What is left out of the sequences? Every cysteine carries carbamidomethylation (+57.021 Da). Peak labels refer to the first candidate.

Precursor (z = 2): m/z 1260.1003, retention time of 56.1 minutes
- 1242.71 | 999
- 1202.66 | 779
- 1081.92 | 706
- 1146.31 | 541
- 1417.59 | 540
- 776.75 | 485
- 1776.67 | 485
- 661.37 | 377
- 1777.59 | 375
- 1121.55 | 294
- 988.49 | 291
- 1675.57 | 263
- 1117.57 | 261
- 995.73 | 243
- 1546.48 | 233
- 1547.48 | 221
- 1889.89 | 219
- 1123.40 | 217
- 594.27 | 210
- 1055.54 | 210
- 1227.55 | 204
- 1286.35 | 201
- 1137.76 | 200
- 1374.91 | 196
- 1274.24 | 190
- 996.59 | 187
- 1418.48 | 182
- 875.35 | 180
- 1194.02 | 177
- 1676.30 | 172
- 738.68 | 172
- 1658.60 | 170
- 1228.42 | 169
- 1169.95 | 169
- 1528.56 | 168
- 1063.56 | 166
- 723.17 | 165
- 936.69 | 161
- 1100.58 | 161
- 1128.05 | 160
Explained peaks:
m/z 661.37: y5
m/z 875.35: y7
m/z 988.49: y8
m/z 1117.57: y9
m/z 1417.59: y12
m/z 1546.48: y13
m/z 1675.57: y14
m/z 1776.67: y15
m/z 1889.89: y16
m/z 1081.92: y19^2
m/z 1146.31: y20^2
m/z 1202.66: y21^2
m/z 1121.55: b20^2
m/z 1100.58: y9-NH3
m/z 1227.55: y10-H2O
m/z 1658.60: y14-NH3
m/z 1228.42: y10-H2O 13C
m/z 1418.48: y12 13C
m/z 1547.48: y13 13C
m/z 1777.59: y15 13C
Call: DLENGTLTEETAQEIVDHFVMK, 99%
PTMs: none | Monoisotopic mass: 2518.1897 Da | Cleavages seen: 13 of 21 | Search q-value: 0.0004 | Taxon: Trichococcus patagoniensis | Precursor neutral mass: 2518.186 Da | Order not shown by the fragments: N4-T6, T11-Q13, V16-D17, H18-V20, M21-K22

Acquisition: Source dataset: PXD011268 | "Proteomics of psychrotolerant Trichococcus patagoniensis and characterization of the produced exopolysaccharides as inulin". The origin of the sample is Trichococcus patagoniensis. The digestion used trypsin. These are CID spectra acquired on LTQ Orbitrap. Fragment tolerance: 0.5 m/z.